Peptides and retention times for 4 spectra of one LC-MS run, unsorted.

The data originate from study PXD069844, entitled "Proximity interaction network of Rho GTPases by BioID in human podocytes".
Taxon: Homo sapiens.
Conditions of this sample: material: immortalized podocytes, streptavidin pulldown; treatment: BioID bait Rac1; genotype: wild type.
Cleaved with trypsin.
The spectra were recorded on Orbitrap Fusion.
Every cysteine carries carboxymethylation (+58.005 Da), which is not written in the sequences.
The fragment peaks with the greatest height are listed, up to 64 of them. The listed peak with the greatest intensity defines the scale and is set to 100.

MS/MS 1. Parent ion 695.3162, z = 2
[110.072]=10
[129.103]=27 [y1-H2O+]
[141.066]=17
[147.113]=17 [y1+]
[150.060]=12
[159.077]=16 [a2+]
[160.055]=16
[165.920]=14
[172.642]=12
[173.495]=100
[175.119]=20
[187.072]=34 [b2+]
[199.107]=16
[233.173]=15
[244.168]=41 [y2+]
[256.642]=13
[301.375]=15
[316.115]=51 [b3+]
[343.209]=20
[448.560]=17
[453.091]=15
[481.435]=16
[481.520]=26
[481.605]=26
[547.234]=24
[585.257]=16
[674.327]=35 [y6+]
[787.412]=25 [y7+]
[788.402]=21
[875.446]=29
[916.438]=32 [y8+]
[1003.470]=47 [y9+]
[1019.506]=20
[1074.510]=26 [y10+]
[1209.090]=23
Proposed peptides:
1. ADEASELACPTPK (confident)
RT: 70.5 min

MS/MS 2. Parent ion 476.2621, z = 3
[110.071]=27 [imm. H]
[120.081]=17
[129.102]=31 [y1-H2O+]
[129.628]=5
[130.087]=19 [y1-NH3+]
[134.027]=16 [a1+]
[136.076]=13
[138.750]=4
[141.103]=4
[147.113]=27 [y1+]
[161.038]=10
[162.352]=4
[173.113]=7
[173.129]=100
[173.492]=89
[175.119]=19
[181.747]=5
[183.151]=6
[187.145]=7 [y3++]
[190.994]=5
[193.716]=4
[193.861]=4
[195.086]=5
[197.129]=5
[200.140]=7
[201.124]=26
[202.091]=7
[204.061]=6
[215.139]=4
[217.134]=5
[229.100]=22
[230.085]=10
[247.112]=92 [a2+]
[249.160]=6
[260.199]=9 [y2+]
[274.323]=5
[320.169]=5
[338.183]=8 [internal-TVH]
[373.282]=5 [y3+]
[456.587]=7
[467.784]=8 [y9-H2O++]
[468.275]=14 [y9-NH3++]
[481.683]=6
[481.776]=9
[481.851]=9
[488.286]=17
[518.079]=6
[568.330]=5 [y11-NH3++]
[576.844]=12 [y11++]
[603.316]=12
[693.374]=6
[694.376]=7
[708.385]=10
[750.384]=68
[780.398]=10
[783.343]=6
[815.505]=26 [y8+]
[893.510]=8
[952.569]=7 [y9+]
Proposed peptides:
1. CITVHGTNGLLIK (confident)
RT: 86.3 min

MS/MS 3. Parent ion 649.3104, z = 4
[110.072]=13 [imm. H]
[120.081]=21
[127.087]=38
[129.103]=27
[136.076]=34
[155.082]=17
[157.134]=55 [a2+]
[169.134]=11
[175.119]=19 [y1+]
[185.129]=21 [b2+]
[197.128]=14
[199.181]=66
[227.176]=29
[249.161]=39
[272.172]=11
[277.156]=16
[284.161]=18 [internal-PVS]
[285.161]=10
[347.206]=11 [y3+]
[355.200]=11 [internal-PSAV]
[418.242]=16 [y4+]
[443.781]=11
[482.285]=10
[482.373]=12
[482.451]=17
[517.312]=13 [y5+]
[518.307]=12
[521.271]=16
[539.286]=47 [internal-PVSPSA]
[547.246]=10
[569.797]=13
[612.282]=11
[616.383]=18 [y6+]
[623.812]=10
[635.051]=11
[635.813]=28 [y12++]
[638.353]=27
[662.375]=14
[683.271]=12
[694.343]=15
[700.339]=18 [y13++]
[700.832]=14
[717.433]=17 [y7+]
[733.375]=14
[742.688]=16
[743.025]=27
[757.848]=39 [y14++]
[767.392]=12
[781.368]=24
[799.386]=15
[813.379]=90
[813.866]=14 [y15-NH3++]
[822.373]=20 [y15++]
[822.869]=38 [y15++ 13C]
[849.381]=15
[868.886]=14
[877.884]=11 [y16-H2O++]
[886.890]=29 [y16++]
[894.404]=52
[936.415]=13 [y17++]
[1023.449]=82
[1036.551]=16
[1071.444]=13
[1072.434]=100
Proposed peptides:
1. AIPVSPSAVEEDEDEDGHTVVATAR (confident)
RT: 90.4 min

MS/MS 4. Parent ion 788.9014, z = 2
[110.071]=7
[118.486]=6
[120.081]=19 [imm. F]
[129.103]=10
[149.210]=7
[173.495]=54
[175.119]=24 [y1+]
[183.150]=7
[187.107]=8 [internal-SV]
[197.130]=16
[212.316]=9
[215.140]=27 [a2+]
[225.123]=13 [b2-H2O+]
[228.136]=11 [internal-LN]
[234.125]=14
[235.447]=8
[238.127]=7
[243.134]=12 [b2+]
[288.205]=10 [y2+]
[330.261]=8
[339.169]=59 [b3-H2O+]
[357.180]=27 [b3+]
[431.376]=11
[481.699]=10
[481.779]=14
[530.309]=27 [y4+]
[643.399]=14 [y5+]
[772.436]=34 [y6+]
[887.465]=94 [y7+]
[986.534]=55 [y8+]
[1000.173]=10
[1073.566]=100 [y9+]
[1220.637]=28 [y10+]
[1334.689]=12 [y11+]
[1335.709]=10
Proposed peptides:
1. ELNFSVDEINQIR (confident)
RT: 118.0 min